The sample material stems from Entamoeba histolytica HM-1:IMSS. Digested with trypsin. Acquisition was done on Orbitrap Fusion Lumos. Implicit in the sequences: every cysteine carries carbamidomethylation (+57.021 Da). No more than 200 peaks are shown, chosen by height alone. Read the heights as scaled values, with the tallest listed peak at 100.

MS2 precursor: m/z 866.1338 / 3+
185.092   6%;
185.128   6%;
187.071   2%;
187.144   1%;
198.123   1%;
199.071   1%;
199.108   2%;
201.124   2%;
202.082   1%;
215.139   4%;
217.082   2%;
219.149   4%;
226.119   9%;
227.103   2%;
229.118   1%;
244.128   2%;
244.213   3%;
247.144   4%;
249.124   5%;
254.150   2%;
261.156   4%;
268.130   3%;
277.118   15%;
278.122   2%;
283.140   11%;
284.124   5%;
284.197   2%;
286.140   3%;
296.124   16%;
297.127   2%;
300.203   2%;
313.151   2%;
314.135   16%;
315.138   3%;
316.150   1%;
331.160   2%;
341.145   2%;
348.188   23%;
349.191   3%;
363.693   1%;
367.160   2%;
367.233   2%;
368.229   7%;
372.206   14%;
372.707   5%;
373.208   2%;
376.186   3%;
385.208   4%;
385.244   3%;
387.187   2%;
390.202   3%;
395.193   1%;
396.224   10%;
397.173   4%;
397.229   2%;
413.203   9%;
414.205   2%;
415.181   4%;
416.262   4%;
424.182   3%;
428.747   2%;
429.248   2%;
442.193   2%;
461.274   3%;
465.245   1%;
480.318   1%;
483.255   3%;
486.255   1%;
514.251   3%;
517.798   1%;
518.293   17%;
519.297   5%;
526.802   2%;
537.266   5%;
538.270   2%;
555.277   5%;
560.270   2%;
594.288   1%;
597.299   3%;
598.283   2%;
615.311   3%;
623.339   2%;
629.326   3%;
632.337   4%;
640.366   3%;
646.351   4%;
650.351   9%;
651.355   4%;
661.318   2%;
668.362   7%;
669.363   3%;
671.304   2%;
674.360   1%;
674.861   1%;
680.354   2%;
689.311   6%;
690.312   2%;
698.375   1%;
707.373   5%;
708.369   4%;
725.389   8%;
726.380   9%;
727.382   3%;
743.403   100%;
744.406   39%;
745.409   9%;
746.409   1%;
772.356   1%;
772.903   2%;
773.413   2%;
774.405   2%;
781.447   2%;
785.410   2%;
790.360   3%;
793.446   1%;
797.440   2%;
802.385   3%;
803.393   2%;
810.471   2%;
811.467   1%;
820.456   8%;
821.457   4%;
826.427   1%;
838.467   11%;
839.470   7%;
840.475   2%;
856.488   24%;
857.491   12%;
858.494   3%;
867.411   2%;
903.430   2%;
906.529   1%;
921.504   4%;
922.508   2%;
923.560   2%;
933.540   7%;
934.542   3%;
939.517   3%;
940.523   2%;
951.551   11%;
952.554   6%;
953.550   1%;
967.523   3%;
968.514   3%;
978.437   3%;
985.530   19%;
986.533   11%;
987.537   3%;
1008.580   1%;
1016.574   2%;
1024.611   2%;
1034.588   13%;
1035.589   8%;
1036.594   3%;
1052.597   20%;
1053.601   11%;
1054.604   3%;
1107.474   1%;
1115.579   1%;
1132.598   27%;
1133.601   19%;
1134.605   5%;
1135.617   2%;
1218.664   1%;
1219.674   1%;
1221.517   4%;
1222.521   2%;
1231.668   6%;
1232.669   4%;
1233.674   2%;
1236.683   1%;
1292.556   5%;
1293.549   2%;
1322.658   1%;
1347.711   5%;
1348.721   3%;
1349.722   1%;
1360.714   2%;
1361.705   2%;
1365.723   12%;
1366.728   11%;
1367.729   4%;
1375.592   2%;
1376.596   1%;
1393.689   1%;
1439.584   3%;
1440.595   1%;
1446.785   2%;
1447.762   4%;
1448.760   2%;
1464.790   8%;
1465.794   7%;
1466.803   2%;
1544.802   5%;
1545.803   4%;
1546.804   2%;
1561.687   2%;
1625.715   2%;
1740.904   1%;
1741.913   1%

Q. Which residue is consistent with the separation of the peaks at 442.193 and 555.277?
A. Measured gap 113.084 versus residue mass 113.084: a match to leucine or isoleucine (L/I).

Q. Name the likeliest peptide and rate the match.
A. GPEGTLLGLLTPSEVFELPQGISNK
Confidence: 99%

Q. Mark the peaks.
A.
internal-PS	185.092
internal-EG	187.071
internal-TL-CO	187.144
internal-PQ-CO	198.123
internal-SE-H2O	199.071
internal-TP	199.108
internal-IS	201.124
internal-SN	202.082
internal-TL	215.139
internal-SE	217.082
internal-VF-CO	219.149
internal-PQ	226.119
internal-PE	227.103
internal-EV	229.118
y2-NH3	244.128
internal-VF	247.144
internal-FE-CO	249.124
y2	261.156
internal-TPS-H2O	268.130
internal-FE	277.118
internal-FE isotope	278.122
internal-PQG	283.140
b3	284.124
internal-LLG	284.197
internal-TPS	286.140
internal-PSE-H2O	296.124
internal-PSE-H2O isotope	297.127
a4	313.151
internal-PSE	314.135
internal-PSE isotope	315.138
internal-SEV	316.150
y3-NH3	331.160
b4	341.145
y3	348.188
y3 isotope	349.191
y7-NH3++	363.693
y7++	372.206
y7++ isotope	372.707
y7++ 2nd isotope	373.208
internal-EVF	376.186
internal-GTLL	385.244
internal-FEL	390.202
internal-LPQG	396.224
internal-LPQG isotope	397.229
internal-PSEV	413.203
internal-PSEV isotope	414.205
internal-TPSE	415.181
b5-H2O	424.182
y8++	428.747
y8++ isotope	429.248
b5	442.193
y4	461.274
internal-PQGIS	483.255
y5	518.293
y5 isotope	519.297
b6-H2O	537.266
b6-H2O isotope	538.270
b6	555.277
internal-PSEVF	560.270
internal-PQGISN	597.299
y6-NH3	629.326
a7	640.366
y6	646.351
b7-H2O	650.351
b7-H2O isotope	651.355
b7	668.362
b7 isotope	669.363
internal-PSEVFE	689.311
internal-PSEVFE isotope	690.312
b8-H2O	707.373
b8	725.389
y7-NH3	726.380
y7-NH3 isotope	727.382
y7	743.403
y7 isotope	744.406
y7 2nd isotope	745.409
y7 3rd isotope	746.409
y14++	772.903
a9	810.471
a9 isotope	811.467
b9-H2O	820.456
b9-H2O isotope	821.457
b9	838.467
b9 isotope	839.470
b9 2nd isotope	840.475
y8	856.488
y8 isotope	857.491
y8 2nd isotope	858.494
a10	923.560
b10-H2O	933.540
b10-H2O isotope	934.542
b10	951.551
b10 isotope	952.554
b10 2nd isotope	953.550
y9-H2O	967.523
y9	985.530
y9 isotope	986.533
y9 2nd isotope	987.537
b11-H2O	1034.588
b11-H2O isotope	1035.589
b11-H2O 2nd isotope	1036.594
b11	1052.597
b11 isotope	1053.601
b11 2nd isotope	1054.604
y10-NH3	1115.579
y10	1132.598
y10 isotope	1133.601
y10 2nd isotope	1134.605
y10 3rd isotope	1135.617
b13-H2O	1218.664
b13-H2O isotope	1219.674
y11	1231.668
y11 isotope	1232.669
y11 2nd isotope	1233.674
b13	1236.683
b14-H2O	1347.711
b14-H2O isotope	1348.721
b14-H2O 2nd isotope	1349.722
y12	1360.714
b14	1365.723
b14 isotope	1366.728
b14 2nd isotope	1367.729
b15-H2O	1446.785
b15	1464.790
b15 isotope	1465.794
b15 2nd isotope	1466.803
y14	1544.802
y14 isotope	1545.803
y14 2nd isotope	1546.804
b17	1740.904
b17 isotope	1741.913

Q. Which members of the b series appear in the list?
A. b3, b4, b5, b6, b7, b8, b9, b10, b11, b13, b14, b15 and b17.